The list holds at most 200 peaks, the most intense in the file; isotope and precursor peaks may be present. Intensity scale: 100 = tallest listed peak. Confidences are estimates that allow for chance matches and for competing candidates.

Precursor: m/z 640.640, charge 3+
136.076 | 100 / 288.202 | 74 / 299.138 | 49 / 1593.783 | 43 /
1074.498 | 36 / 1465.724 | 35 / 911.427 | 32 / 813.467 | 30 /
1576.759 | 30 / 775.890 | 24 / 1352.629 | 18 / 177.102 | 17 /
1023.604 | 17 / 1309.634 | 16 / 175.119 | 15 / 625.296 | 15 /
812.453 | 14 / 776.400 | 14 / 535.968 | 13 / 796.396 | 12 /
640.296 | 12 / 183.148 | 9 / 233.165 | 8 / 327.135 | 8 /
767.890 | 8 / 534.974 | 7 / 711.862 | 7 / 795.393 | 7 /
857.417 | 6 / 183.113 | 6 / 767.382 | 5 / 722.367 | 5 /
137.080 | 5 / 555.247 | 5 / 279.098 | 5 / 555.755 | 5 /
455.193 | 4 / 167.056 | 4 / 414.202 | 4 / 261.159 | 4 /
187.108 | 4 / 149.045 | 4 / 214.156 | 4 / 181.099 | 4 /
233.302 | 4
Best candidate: YYQIAK[Carbamyl]C[Carbamidomethyl]FRDEDLR (prob. 0.15); or [Carbamyl]-YYQIAKC[Carbamidomethyl]FRDEDLR (prob. 0.15)
Same sequence; the site is what is uncertain.
Ion assignments, taking the likeliest candidate:
m/z 136.076: immonium Y
m/z 137.080: immonium Y M+1
m/z 175.119: y1
m/z 288.202: y2
m/z 299.138: a2
m/z 327.135: b2
m/z 455.193: b3
m/z 1352.629: y10
m/z 1465.724: y11
m/z 1576.759: y12-NH3
m/z 1593.783: y12

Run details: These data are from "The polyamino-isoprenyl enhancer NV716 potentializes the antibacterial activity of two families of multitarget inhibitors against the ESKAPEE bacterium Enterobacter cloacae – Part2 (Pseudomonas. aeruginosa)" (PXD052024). The material is from Pseudomonas aeruginosa BWHPSA046. The proteins had been digested by trypsin. MS instrument: Q Exactive Plus. Where isotope peaks gave a fragment's charge, it was converted to its singly charged m/z.